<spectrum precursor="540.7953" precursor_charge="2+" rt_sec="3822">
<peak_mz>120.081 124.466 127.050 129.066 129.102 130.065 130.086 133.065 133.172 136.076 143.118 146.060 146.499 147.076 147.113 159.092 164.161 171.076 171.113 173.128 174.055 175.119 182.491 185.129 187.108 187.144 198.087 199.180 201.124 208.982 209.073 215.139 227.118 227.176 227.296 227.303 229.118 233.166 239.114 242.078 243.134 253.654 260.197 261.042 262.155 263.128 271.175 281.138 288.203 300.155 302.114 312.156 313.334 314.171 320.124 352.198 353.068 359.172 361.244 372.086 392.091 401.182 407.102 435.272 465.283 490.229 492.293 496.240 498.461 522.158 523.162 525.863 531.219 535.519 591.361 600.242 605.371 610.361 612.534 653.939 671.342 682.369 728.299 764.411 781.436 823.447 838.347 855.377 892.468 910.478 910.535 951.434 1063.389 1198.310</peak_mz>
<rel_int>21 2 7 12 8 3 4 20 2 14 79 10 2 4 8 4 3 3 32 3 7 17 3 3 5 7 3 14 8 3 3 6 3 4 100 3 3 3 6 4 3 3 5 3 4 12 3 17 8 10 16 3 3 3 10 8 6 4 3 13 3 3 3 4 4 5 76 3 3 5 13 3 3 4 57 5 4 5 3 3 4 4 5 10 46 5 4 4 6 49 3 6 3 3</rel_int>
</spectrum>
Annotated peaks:
- 120.081: Imm-F
- 143.118: a(2)+
- 159.092: Imm-W
- 171.113: b(2)+
- 175.119: y(1)+
- 215.139: int LE-CO
- 243.134: int LE
- 271.175: y(2)-NH3+
- 288.203: y(2)+
- 300.155: b(3)+
- 302.114: int EW[Trp->Kynurenin]-H2O
- 320.124: int EW[Trp->Kynurenin]
- 435.272: y(3)+
- 490.229: b(4)+
- 492.293: y(4)+
- 591.361: y(5)+
- 764.411: y(6)-NH3+
- 781.436: y(6)+
- 892.468: y(7)-H2O+
- 910.478: y(7)+
Possible identities:
1) GLEW[Trp->Kynurenin]VGFIR (90%)
Mods: oxidation to kynurenine on W4; Intensity explained: 49%; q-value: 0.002; Precursor neutral mass: 1079.576 Da

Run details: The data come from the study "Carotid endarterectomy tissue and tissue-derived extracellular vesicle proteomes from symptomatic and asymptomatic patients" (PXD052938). Sample organism: Homo sapiens. Proteolysis was carried out with trypsin. MS/MS on Orbitrap Exploris 480, fragmentation by HCD.